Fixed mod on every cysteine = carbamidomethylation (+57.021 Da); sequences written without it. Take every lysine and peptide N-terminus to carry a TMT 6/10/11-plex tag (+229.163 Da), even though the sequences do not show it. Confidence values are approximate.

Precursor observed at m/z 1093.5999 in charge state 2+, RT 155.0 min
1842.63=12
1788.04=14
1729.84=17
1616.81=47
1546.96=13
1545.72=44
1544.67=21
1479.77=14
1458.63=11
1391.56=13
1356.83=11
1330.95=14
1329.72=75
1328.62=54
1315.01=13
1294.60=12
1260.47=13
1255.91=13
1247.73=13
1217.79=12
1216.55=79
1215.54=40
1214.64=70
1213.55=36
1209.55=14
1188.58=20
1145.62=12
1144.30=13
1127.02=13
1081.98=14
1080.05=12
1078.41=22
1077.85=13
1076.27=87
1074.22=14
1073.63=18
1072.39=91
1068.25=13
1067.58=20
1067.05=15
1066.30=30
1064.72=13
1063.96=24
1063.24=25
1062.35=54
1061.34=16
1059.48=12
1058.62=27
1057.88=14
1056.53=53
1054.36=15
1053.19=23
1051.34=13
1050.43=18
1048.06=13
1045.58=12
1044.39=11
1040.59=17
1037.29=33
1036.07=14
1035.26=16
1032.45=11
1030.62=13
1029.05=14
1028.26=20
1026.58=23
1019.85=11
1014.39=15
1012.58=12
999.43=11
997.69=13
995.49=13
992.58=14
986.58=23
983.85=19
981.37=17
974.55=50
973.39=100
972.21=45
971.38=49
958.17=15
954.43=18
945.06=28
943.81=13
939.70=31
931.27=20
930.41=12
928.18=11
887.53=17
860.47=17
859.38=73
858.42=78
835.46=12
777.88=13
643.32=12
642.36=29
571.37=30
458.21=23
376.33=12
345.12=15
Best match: DLLASEDIEIPTLFPQR 0.99
Modified residues: only the fixed ones; Molecular formula: C96[13C]4H161N22[15N]O31; Bonds covered: 7 of 16; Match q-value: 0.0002; Protein match: TOM1-like protein 1 (Tom1l1, Q923U0); Observed mass: 2185.185 Da; Stretches of unproven order: S5-E6, I8-E9, I10-R17
Annotated peaks: b1 = 345.12, b2 = 458.21, b3 = 571.37, b4 = 642.36, y7 or b6 = 858.42, y8-NH3 = 954.43, y8 = 971.38, b7 = 973.39, b7 M+1 = 974.55, y10 = 1213.55, y11 = 1328.62, y13 = 1544.67

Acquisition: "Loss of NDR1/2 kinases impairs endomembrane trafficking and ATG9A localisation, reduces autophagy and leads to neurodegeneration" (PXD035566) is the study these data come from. Material from Mus musculus was analysed. Hippocampus lysis, trypsin digestion, TMT 10-plex labelling, pooling, C18 cleanup, sequential TiO2/Fe-NTA phosphoenrichment (flow-through for total proteome), high-pH reversed-phase fractionation; DDA on Orbitrap Eclipse with HCD MS2 or SPS MS3. The sample: strain: C57BL/6J background; material: hippocampus; time: postnatal day 20; extract: total proteome (phospho-enrichment flow-through), high-pH reversed-phase fraction; tmt mix: 5 control and 5 Ndr1/2 double knockout hippocampi; fraction: high-pH fraction 4. Protein cleavage by trypsin. Fragment spectra were generated by CID and measured on Orbitrap Eclipse. Fragment masses are of low resolution, good to about 0.5 m/z.